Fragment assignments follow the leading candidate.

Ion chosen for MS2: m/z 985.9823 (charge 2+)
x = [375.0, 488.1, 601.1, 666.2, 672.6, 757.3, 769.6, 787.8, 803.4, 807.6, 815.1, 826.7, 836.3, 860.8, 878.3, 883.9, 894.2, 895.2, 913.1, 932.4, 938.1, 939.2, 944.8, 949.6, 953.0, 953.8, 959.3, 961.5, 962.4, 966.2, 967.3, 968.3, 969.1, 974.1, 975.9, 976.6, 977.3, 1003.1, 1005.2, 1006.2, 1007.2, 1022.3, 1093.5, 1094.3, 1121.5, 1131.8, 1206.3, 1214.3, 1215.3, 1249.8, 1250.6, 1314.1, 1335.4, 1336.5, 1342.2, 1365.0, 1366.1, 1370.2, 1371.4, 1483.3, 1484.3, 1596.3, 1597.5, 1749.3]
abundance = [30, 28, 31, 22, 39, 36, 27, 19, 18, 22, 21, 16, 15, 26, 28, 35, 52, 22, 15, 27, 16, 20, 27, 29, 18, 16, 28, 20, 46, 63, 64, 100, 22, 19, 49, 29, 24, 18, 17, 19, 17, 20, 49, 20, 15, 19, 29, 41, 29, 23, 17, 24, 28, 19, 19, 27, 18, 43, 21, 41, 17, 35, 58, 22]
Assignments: y4 (375.0), y5 (488.1), y6 (601.1), y8 (757.3), y9 (894.2), y10 (1022.3), y11 (1093.5), y12 (1206.3), y13 (1335.4), y16^2 (826.7), y17^2 (883.9), b8 (878.3), b11 (1214.3), b13 (1370.2), b14 (1483.3), b15 (1596.3), p-H2O^2 (976.6), y9 isotope (895.2), b11 isotope (1215.3), y13 isotope (1336.5), b13 isotope (1371.4), b14 isotope (1484.3)
Peptide call: GFNDSDELAQHGVILGGNK [0.99]
Calculated mass: 1969.9494 Da
Error: +0.3 ppm
Backbone bonds with an ion: 11 of 18
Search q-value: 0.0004
Protein match: Profilin (KP509_09G056300, A0A8T2U1G6)
Protein positions: 54-72
Organism: Ceratopteris richardii
Neutral mass: 1969.950 Da
Order not shown by the fragments: G1-F2, D4-D6, G12-V13, G16-K19

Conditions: Origin (species): Ceratopteris richardii. Recorded for this sample: run type: fraction series; material: frond extract; extract: native extract, size exclusion chromatography. Enzymatic digestion was performed using trypsin. Tandem mass spectra were obtained on Orbitrap Fusion. Fragment tolerance: 0.5 m/z.